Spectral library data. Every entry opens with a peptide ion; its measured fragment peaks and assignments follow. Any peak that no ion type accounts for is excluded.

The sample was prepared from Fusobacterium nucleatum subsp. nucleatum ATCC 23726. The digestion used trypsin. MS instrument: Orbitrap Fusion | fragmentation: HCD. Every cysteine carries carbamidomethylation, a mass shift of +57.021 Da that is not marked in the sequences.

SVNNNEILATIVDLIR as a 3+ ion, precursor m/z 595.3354
159.113 52 a2
175.119 22 y1
187.108 13 b2
187.144 16 int. TI-CO
215.139 7 int. TI
229.094 13 int. NN
229.119 7 int. DL
244.093 7 int. NE
271.177 7 y2-NH3
288.204 7 y2
328.188 10 int. IVD
358.137 7 int. NNE
401.288 50 y3
472.180 17 int. NNNE
516.315 43 y4
615.384 100 y5
640.270 10 b6-H2O
641.256 12 b6-NH3
658.281 23 b6
728.468 35 y6
753.355 7 b7-H2O
754.340 10 b7-NH3
771.365 10 b7
829.516 49 y7
882.542 17 y8-H2O
900.552 43 y8
995.626 19 y9-H2O
1013.636 23 y9
Est. probability: 99%

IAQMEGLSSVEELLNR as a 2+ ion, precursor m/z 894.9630
157.134 12 a2
175.119 27 y1
185.129 18 b2
200.103 18 int. AQ
201.124 30 int. LS
215.139 17 int. EL-CO
229.119 17 int. VE
243.080 10 int. ME-H2O
243.134 10 int. EL
261.091 14 int. ME
289.163 12 y2
313.188 50 b3
402.247 14 y3
515.332 20 y4
644.375 21 y5
773.418 26 y6
872.486 19 y7
959.518 44 y8
1046.550 100 y9
1159.634 21 y10
1216.656 92 y11
1345.699 57 y12
1476.741 41 y13
Est. probability: 99%

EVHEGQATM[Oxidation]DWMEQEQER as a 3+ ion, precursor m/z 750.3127
159.092 70 immonium W
175.119 38 y1
201.124 15 a2
229.119 37 b2
263.070 13 int. M[Oxidation]D
304.162 16 y2
348.168 14 b3-H2O
366.178 20 b3
432.221 21 y3
491.214 13 b9-H2O 2+
495.222 16 b4
561.264 30 y4
662.290 16 b6-H2O
672.298 16 y5-NH3
680.301 22 b6
689.323 56 y5
733.329 13 b7-H2O
800.354 20 y6-H2O
818.366 100 y6
834.376 17 b8-H2O
949.405 90 y7
1050.450 13 b10-CH4SO
1114.447 24 b10
1135.484 21 y8
1250.511 23 y9
Est. probability: 99%

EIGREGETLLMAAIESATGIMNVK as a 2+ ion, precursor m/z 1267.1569
246.091 39 int. MN
246.181 41 y2
343.198 45 y3-NH3
345.159 18 int. MNV
360.224 73 y3
474.239 26 y4-NH3
491.265 100 y4
585.298 15 b5
650.833 54 b12 2+
661.371 41 y6
686.351 48 b13 2+
742.893 15 b14 2+
762.419 35 y7
771.365 27 b7
833.458 16 y8
872.413 16 b8
920.487 30 y9
957.499 18 a9
985.497 39 b9
1049.532 21 y10
1070.584 23 a10
1098.580 64 b10
1201.627 23 a11
1229.622 66 b11
1258.151 25 parent-H2O 2+
1272.664 24 a12
1300.660 47 b12
1343.703 26 a13
1371.697 68 b13
1456.788 29 a14
1484.781 45 b14
1613.825 34 b15
Est. probability: 95%

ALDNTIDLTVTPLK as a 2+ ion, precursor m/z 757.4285
129.102 24 y1-H2O
130.086 13 y1-NH3
147.113 34 y1
157.134 84 a2
183.149 16 int. PL-CO
185.129 37 b2
187.144 21 int. TI-CO
197.129 20 int. TI-H2O
201.124 11 int. TV
211.144 13 int. PL
215.139 21 int. TI
216.098 17 int. NT
229.119 15 int. LD
230.078 16 int. DN
260.197 19 y2
300.156 14 b3
312.156 12 int. TID-H2O
313.115 22 int. DNT-H2O
330.167 12 int. TID
331.126 16 int. DNT
357.251 100 y3
458.299 50 y4
497.237 11 b5-H2O
658.413 21 y6
771.500 20 y7
886.524 49 y8
999.610 27 y9
Est. probability: 99%

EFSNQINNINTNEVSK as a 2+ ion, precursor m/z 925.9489
202.082 33 int. SN
216.098 23 int. NT
234.145 55 y2
243.109 23 int. NQ
249.124 58 a2
259.108 26 b2-H2O
277.119 22 b2
330.142 35 int. SNQ
333.214 28 y3
346.140 24 b3-H2O
459.185 27 int. NTNE
460.184 31 b4-H2O
501.246 45 y9-NH3 2+
576.300 34 y5
588.243 43 b5-H2O
677.347 44 y6
791.391 100 y7
904.475 30 y8
1018.518 33 y9
1115.535 26 y10-NH3
1132.560 90 y10
1245.646 39 y11
Est. probability: 99%